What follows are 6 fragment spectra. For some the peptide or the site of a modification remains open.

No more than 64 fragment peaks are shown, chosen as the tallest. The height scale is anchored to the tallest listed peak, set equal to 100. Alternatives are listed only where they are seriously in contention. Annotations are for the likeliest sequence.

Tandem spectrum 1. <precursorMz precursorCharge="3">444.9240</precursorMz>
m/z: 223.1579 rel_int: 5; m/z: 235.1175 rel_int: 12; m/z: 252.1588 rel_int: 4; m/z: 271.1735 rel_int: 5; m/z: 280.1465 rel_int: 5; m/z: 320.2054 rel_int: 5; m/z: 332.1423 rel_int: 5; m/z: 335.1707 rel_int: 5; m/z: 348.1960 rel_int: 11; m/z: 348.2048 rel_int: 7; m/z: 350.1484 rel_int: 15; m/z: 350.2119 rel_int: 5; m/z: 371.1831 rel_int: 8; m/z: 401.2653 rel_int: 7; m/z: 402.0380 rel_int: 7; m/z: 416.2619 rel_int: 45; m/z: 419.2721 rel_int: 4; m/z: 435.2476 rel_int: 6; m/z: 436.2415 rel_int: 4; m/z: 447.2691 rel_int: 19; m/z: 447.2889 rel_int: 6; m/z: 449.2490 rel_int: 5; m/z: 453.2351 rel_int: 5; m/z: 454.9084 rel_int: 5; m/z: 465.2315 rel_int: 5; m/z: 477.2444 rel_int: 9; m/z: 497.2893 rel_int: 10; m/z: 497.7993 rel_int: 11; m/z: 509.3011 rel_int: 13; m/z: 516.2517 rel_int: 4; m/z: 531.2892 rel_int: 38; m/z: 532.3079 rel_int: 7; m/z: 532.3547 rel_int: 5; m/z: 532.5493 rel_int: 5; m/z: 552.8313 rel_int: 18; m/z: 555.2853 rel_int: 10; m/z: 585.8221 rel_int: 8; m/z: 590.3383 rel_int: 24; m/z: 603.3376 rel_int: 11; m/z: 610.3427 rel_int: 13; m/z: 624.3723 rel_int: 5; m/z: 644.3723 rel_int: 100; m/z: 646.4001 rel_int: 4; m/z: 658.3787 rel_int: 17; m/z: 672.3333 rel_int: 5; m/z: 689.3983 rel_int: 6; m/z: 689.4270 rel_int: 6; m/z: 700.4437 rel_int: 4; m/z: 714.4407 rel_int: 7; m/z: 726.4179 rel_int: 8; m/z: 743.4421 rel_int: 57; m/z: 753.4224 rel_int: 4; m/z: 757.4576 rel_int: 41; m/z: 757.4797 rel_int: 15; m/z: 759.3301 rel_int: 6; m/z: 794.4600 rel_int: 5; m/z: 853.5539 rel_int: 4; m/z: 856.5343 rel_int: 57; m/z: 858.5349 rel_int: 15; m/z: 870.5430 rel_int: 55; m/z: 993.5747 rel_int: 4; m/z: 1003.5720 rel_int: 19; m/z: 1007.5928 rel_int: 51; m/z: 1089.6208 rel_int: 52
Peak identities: -
Leading candidate: no reliable match

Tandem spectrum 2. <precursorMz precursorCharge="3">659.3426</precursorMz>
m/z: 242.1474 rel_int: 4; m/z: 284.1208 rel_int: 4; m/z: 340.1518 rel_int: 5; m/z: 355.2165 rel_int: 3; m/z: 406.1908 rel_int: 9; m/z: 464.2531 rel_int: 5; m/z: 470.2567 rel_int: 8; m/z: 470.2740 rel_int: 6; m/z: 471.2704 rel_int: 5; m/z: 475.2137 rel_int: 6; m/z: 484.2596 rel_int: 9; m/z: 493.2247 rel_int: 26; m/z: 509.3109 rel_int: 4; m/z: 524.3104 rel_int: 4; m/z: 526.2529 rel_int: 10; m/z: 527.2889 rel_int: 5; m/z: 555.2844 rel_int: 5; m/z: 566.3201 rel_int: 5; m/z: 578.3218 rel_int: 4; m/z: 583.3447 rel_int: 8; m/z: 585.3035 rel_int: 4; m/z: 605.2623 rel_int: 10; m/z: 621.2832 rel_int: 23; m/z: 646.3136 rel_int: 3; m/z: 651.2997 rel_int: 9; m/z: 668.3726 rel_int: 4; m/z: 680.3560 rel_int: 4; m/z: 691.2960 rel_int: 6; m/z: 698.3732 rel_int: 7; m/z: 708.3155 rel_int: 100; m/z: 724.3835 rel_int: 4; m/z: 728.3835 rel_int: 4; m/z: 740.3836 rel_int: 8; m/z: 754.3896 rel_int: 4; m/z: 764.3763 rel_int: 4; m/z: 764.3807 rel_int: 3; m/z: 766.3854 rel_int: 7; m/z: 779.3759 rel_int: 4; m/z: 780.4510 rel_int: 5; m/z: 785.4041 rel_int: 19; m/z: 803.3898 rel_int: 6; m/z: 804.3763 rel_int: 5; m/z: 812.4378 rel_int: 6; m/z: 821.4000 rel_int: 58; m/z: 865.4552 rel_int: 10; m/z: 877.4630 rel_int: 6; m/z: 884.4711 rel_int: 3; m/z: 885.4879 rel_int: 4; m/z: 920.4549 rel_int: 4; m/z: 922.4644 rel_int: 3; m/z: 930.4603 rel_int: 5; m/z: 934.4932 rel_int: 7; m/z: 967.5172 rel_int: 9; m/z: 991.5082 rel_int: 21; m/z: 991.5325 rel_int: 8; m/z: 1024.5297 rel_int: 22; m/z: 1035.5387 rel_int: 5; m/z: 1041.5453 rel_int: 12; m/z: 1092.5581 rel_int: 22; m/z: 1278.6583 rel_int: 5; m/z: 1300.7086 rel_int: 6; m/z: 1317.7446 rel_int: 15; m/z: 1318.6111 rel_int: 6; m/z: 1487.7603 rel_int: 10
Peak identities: 406.1908 is y3, 493.2247 is y4, 621.2832 is y5, 708.3155 is y6, 821.4000 is y7, 934.4932 is y8, 991.5082 is y9, 1092.5581 is y10, 1278.6583 is y12, 242.1474 is b2, 470.2567 is b4, 583.3447 is b5, 698.3732 is b6, 785.4041 is b7, 884.4711 is b8, 475.2137 is y4-H2O, 691.2960 is y6-NH3, 803.3898 is y7-H2O, 804.3763 is y7-NH3, 566.3201 is b5-NH3, 680.3560 is b6-H2O, 967.5172 is b9-H2O, 1024.5297 is b10-H2O
Leading candidate: LQVELDSVTGLLSQSD[+57.0215]SK
Confidence: 60%
Alternative assignments: LQVELDSVTGLLSQSDSK[+57.0215] 15%; something unlisted 25%

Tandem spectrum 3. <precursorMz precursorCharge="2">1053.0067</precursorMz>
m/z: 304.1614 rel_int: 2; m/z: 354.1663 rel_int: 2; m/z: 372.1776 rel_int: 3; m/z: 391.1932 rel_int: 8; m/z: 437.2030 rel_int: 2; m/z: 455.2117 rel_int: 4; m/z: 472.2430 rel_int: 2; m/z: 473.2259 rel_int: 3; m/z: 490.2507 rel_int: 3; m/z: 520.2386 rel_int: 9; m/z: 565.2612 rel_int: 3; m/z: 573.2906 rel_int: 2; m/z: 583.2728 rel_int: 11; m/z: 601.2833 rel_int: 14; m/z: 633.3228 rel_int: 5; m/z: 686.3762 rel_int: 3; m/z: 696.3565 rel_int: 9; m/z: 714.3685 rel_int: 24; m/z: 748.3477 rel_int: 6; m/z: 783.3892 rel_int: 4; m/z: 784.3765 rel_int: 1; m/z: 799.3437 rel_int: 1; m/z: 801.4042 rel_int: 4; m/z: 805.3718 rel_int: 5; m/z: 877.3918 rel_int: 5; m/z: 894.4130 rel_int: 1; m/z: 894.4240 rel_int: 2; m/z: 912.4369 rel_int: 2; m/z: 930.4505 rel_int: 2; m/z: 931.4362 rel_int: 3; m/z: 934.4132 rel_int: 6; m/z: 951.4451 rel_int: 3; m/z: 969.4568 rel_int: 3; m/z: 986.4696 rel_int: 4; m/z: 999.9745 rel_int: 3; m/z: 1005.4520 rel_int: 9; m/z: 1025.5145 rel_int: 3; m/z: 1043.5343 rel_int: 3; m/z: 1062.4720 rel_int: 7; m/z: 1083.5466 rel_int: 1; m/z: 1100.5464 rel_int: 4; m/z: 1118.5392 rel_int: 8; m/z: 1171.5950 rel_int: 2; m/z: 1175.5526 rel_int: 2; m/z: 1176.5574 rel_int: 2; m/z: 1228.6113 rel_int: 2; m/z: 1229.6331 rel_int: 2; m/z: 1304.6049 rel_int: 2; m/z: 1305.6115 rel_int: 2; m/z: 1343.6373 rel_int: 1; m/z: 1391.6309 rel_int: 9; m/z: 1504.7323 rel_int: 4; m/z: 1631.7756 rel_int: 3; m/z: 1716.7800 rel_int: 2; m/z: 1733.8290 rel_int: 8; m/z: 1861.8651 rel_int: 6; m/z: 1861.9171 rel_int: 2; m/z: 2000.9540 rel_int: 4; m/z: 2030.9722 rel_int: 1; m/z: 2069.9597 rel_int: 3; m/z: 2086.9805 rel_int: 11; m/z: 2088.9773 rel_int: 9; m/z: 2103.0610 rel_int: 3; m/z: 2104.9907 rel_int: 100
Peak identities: 304.1614 is y2, 391.1932 is y3, 520.2386 is y4, 633.3228 is y5, 748.3477 is y6, 934.4132 is y7, 1062.4720 is y8, 1175.5526 is y9, 1304.6049 is y10, 1391.6309 is y11, 1504.7323 is y12, 1733.8290 is y14, 372.1776 is b3, 473.2259 is b4, 601.2833 is b5, 714.3685 is b6, 801.4042 is b7, 930.4505 is b8, 1043.5343 is b9, 1171.5950 is b10, 1716.7800 is y14-NH3, 354.1663 is b3-H2O, 455.2117 is b4-H2O, 583.2728 is b5-H2O, 696.3565 is b6-H2O, 783.3892 is b7-H2O, 784.3765 is b7-NH3, 912.4369 is b8-H2O, 1025.5145 is b9-H2O, 573.2906 is a5, 686.3762 is a6, 2104.9907 is p, 472.2430 is int LETQ, 1176.5574 is y9+i, 1305.6115 is y10+i
Leading candidate: ELETQISELQE[+57.0215]DLESER
Confidence: 40%
Alternative assignments: ELETQISELQED[+57.0215]LESER 30%; something unlisted 30%

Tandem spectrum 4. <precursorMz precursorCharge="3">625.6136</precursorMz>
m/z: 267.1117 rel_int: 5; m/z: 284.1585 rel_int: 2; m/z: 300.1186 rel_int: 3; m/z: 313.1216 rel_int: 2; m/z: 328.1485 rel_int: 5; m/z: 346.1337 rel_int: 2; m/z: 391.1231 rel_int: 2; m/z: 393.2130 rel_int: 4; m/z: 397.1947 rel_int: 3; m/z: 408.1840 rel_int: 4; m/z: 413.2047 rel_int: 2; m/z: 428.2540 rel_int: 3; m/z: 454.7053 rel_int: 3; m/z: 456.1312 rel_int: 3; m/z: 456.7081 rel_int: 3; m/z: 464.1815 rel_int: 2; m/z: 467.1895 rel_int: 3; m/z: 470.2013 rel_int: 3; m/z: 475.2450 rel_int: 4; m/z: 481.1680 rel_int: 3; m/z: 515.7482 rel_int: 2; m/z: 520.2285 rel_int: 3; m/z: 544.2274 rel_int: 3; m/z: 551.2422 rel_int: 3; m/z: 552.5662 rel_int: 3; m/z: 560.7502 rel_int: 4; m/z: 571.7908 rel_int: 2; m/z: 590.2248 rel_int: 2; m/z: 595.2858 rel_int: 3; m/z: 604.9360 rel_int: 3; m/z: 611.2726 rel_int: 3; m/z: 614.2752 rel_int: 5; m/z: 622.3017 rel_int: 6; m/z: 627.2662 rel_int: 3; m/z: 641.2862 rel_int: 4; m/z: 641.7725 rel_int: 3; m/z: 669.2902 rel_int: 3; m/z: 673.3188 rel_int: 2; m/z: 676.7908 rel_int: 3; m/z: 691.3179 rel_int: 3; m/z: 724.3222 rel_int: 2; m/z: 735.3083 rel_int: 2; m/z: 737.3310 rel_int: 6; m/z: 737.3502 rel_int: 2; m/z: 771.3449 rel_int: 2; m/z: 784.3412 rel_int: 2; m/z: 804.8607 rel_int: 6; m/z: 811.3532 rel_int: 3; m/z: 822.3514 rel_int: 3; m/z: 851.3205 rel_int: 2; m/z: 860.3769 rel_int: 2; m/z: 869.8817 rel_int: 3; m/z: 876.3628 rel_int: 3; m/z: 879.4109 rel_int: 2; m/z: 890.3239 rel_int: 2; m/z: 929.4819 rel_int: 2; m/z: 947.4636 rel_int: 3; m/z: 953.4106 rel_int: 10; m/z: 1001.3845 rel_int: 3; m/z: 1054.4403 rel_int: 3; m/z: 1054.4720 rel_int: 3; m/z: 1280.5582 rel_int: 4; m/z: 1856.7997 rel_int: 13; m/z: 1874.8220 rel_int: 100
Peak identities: 622.3017 is y6, 737.3310 is y7, 953.4106 is y9, 1054.4403 is y10, 1280.5582 is y12, 804.8607 is y15²⁺, 267.1117 is b2, 467.1895 is b4, 595.2858 is b5, 627.2662 is b11²⁺, 860.3769 is y16-H2O²⁺, 560.7502 is b10-H2O²⁺, 669.2902 is b12-NH3²⁺, 1874.8220 is p
Leading candidate: HEAEKPETSEN[+0.9840]TETSGK
Confidence: 90%
Alternative assignments: none found
Modified residues: deamidation on N11 | Molecular formula: C75H119N21O35 | Calculated mass: 1873.8177 Da | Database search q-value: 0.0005 | Order not fixed by the main ion series: H1-E2, A3-E4, P6-E7, S9-E10, T12-K17

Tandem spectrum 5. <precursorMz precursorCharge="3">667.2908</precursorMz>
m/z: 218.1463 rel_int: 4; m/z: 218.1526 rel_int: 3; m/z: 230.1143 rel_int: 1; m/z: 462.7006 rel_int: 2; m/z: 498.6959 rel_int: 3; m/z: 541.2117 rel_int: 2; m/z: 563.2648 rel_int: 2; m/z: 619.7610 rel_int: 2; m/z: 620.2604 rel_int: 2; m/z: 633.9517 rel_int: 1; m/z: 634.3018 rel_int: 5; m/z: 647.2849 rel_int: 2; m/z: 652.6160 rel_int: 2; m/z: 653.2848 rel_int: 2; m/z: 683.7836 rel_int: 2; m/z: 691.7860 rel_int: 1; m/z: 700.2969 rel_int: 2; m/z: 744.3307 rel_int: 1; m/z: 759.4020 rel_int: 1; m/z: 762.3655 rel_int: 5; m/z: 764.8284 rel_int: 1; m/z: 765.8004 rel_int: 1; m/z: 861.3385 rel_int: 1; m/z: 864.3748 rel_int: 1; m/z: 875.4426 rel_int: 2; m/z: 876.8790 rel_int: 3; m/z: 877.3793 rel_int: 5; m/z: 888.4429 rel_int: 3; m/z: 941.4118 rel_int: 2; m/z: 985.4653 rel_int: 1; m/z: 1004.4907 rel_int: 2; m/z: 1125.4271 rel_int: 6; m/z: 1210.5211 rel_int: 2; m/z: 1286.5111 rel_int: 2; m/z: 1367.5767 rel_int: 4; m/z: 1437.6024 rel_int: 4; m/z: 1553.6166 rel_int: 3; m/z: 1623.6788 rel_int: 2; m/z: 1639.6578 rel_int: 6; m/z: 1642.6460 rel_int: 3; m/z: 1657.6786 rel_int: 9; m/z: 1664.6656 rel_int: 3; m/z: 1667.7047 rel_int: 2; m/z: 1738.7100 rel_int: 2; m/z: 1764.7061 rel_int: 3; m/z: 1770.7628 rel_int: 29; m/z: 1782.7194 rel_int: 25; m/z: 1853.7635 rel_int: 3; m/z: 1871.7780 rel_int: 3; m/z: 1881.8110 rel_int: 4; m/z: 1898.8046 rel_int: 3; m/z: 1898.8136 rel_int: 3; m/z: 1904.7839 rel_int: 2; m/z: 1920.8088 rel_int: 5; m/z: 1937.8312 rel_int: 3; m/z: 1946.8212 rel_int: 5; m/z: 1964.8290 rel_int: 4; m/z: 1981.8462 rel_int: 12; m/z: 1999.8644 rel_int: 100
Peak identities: 218.1526 is y2, 563.2648 is y5, 634.3018 is y6, 762.3655 is y7, 875.4426 is y8, 1004.4907 is y9, 1286.5111 is y11, 700.2969 is y12²⁺, 764.8284 is y13²⁺, 1657.6786 is y14, 1770.7628 is y15, 1898.8136 is y16, 230.1143 is b2, 1125.4271 is b9, 1437.6024 is b12, 1667.7047 is b14, 1782.7194 is b15, 1853.7635 is b16, 691.7860 is y12-NH3²⁺, 1639.6578 is y14-H2O, 876.8790 is y15-H2O²⁺, 877.3793 is y15-NH3²⁺, 1881.8110 is y16-NH3, 941.4118 is y16-NH3²⁺, 1764.7061 is b15-H2O, 1999.8644 is p
Leading candidate: TQLEELEDELQATEDAK with a calcium ion in place of two protons (+37.947 Da); the site is not settled
Confidence: 90%
Alternative assignments: none found

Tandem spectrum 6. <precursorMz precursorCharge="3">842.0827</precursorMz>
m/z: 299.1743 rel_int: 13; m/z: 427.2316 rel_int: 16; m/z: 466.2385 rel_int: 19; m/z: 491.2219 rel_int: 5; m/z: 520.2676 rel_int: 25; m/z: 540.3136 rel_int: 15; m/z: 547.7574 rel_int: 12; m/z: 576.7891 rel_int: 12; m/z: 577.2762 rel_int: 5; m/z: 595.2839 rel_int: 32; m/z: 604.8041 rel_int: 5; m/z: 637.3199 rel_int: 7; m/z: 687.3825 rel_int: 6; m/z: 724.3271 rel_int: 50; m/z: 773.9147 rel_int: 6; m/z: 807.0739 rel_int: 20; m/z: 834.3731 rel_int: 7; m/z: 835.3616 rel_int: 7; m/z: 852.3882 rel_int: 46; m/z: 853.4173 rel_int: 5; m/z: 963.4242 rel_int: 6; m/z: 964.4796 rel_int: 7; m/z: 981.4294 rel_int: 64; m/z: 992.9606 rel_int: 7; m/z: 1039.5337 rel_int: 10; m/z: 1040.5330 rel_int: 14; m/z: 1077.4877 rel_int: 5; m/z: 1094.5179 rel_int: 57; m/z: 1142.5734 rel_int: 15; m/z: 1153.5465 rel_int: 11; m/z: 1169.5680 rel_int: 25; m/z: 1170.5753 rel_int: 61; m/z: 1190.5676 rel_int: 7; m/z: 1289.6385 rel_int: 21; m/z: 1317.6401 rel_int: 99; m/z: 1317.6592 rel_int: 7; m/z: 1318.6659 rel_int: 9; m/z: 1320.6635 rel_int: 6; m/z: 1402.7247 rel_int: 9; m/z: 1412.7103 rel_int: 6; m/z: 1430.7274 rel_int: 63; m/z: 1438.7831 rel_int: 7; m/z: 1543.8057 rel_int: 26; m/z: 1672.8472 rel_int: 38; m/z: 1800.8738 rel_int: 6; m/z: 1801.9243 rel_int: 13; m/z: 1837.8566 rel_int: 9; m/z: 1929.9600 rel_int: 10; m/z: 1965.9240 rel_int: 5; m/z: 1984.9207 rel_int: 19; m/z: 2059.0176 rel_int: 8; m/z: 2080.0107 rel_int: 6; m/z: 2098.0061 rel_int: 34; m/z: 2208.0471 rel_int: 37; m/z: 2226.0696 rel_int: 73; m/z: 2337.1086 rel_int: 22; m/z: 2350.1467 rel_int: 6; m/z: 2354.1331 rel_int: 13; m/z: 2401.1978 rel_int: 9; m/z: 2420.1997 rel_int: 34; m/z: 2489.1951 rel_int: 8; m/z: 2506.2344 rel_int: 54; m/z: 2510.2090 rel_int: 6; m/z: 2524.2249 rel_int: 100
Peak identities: 466.2385 is y3, 595.2839 is y4, 724.3271 is y5, 852.3882 is y6, 981.4294 is y7, 491.2219 is y7²⁺, 1094.5179 is y8, 547.7574 is y8²⁺, 1837.8566 is y14, 1984.9207 is y15, 992.9606 is y15²⁺, 2098.0061 is y16, 2226.0696 is y17, 2354.1331 is y18, 299.1743 is b2, 427.2316 is b3, 540.3136 is b4, 687.3825 is b5, 1039.5337 is b8, 520.2676 is b8²⁺, 1170.5753 is b9, 1317.6401 is b10, 1430.7274 is b11, 1543.8057 is b12, 1672.8472 is b13, 1929.9600 is b15, 2059.0176 is b16, 2350.1467 is b18, 577.2762 is y4-H2O, 834.3731 is y6-H2O, 835.3616 is y6-NH3, 963.4242 is y7-H2O, 1077.4877 is y8-NH3, 1190.5676 is y9-NH3, 853.4173 is y13-H2O²⁺, 2080.0107 is y16-H2O, 2208.0471 is y17-H2O, 2337.1086 is y18-NH3, 1153.5465 is b9-NH3, 576.7891 is b9-H2O²⁺, 1412.7103 is b11-H2O, 1142.5734 is a9, 1402.7247 is a11, 2524.2249 is p
Leading candidate: [+57.0215]-LQQLFNHTMFILEQEEYQR
Confidence: 75%
Alternative assignments: something unlisted 25%

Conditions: Sample: Mus musculus. Proteins interacting with YBX1 were immunoprecipitated from total lysate of mouse bone marrow myeloma cells using a YBX1 antibody and identified by mass spectrometry. For digestion, trypsin was used. Note that the data were acquired on Q Exactive HF with CID fragmentation.